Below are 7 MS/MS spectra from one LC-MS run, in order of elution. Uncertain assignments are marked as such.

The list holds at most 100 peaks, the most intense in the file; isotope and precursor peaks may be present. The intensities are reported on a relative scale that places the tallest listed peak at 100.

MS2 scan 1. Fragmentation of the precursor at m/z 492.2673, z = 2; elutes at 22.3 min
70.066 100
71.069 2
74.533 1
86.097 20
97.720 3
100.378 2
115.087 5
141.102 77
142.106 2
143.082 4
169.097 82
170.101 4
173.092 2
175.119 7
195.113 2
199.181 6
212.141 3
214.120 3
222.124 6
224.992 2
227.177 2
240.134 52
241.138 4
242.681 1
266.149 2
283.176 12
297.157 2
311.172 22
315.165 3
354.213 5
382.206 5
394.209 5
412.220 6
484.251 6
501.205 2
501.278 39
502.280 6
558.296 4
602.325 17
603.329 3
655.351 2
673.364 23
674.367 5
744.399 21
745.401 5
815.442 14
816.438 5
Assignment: PAAAATAPSAR [90%]
Theoretical neutral mass: 982.5196 Da
Error: +0.5 ppm
Residues whose order the peaks leave open: P1-A2, A7-A10
Fragment ions:
ion	m/z
y1+	175.119
y5+	501.278
y6+	602.325
y7+	673.364
y8+	744.399
y9+	815.442
b2+	169.097
b3+	240.134
b4+	311.172
b5+	382.206
y5-NH3+	484.251
y7-H2O+	655.351
b3-H2O+	222.124
a2+	141.102
a3+	212.141
a4+	283.176
a5+	354.213
int. AA-CO	115.087
int. AA	143.082
int. AT	173.092
int. AAA	214.120
int. AAAT	315.165
P immonium	70.066
P immonium 13C	71.069
a2+ 13C	142.106
b2+ 13C	170.101
b3+ 13C	241.138
y5+ 13C	502.280
y6+ 13C	603.329
y7+ 13C	674.367
y8+ 13C	745.401
y9+ 13C	816.438

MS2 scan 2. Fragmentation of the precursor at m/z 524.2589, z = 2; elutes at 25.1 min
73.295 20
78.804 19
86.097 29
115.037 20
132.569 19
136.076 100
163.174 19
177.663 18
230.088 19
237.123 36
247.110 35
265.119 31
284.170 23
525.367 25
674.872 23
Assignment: YTELAGEHK [90%]
Theoretical neutral mass: 1046.5033 Da
Error: -0.0 ppm
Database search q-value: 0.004
Source protein: Uncharacterized protein (CHLRE_12g516450v5, A8JHY4)
Residues whose order the peaks leave open: Y1-T2, E3-E7, H8-K9
Fragment ions:
ion	m/z
y2+	284.170
b2+	265.119
b2-H2O+	247.110
a2+	237.123
L/I immonium	86.097
Y immonium	136.076

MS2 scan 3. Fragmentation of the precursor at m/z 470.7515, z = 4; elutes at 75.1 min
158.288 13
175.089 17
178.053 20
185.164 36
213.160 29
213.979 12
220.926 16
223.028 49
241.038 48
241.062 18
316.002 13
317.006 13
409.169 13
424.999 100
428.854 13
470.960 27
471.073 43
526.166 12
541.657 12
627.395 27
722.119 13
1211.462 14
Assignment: VLAMQPDHTPYPLNRK [60%]; something unlisted [40%]
Fragment ions:
ion	m/z
y5+	627.395
b2+	213.160
a2+	185.164

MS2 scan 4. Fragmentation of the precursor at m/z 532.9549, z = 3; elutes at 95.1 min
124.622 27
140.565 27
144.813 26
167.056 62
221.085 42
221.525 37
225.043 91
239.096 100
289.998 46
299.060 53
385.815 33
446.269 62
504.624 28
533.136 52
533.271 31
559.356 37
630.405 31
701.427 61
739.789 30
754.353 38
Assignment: AHVYDPAAAAALVATR [90%]
Theoretical neutral mass: 1595.8420 Da
Error: +0.6 ppm
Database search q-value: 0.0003
Source protein: Mitochondrial ribosomal protein S17 (CHLRE_07g337800v5, A0A2K3DKB4)
Residues whose order the peaks leave open: A1-A7, V13-R16
Fragment ions:
ion	m/z
y4+	446.269
y5+	559.356
y6+	630.405
y7+	701.427
b7+	754.353

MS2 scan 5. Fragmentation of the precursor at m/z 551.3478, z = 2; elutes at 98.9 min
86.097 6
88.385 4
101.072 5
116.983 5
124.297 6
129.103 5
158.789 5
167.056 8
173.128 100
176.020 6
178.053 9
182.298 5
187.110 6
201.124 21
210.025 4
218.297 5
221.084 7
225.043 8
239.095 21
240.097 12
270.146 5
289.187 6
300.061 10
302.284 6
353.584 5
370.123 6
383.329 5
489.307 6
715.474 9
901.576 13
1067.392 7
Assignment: TVSVLLLSAAK [90%]
Theoretical neutral mass: 1100.6805 Da
Error: +0.5 ppm
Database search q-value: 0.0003
Source protein: Uncharacterized protein (CHLRE_14g615450v5, A0A2K3CXJ4)
Residues whose order the peaks leave open: T1-V2, S3-V4, L7-S8, A9-K11
Fragment ions:
ion	m/z
y3+	289.187
y5+	489.307
y7+	715.474
y9+	901.576
b2+	201.124
y1-H2O+	129.103
b3-H2O+	270.146
a2+	173.128
int. VS	187.110
L/I immonium	86.097

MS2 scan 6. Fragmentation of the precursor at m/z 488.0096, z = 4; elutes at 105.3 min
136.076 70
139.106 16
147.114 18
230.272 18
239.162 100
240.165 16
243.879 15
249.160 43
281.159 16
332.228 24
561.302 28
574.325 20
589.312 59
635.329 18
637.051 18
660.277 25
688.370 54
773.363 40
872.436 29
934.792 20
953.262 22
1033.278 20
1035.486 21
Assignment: IC[Carbamidomethyl]RDDLVYILSGPDKGK [90%]
Theoretical neutral mass: 1948.0088 Da
Error: +0.3 ppm
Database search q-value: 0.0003
Source protein: KOW domain-containing protein (CHLRE_07g330450v5, A0A2K3DJU3)
Residues whose order the peaks leave open: I1-D5, S11-D14, K15-G16
Fragment ions:
ion	m/z
y1+	147.114
y3+	332.228
y7+	688.370
b5+	660.277
b6+	773.363
b7+	872.436
b8+	1035.486
Y immonium	136.076

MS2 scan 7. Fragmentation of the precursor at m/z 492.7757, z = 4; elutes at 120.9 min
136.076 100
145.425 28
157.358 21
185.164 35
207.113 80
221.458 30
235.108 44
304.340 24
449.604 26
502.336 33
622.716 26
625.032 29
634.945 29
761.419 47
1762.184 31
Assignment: AYVIFRPPAGQEHLLTR [60%]; something unlisted [40%]
Fragment ions:
ion	m/z
y4+	502.336
y13++	761.419
b2+	235.108
a2+	207.113
Y immonium	136.076

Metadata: The biological material was derived from Chlamydomonas reinhardtii. The study characterises the mitochondrial ribosome of the green alga Chlamydomonas reinhardtii by biochemistry, cryo-EM, cryo-ET and amiRNA knockdowns. Mitoribosomes were isolated from purified mitochondria by sucrose density gradients, and gradient fractions were analysed by nanoLC-MS/MS to identify their protein composition. Only one run is deposited here. The proteins were cleaved with trypsin. Spectra were acquired on Q Exactive.